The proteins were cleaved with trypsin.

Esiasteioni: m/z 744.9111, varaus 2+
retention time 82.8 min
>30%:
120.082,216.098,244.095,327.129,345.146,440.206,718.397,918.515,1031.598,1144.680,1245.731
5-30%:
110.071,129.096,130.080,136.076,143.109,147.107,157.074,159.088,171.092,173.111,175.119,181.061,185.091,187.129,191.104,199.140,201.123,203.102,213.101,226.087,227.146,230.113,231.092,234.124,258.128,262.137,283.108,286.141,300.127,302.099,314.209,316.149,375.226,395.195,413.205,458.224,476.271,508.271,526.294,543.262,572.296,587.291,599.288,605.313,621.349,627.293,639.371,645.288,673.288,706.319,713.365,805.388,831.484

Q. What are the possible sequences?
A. NETLLSILETIDK [almost certain]

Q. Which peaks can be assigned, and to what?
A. {"262.137": "y2", "375.226": "y3", "476.271": "y4", "605.313": "y5", "718.397": "y6", "831.484": "y7", "918.515": "y8", "1031.598": "y9", "1144.680": "y10", "1245.731": "y11", "244.095": "b2", "345.146": "b3", "458.224": "b4", "327.129": "b3-H2O", "216.098": "a2", "201.123": "int. LS", "314.209": "int. LLS"}

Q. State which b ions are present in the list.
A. b2, b3 and b4.

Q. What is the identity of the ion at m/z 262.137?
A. m/z 262.137: y2, the last 2 residues (DK), charge 1+.

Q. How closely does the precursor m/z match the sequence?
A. Error -0.4 ppm vs. calculated m/z 744.9114.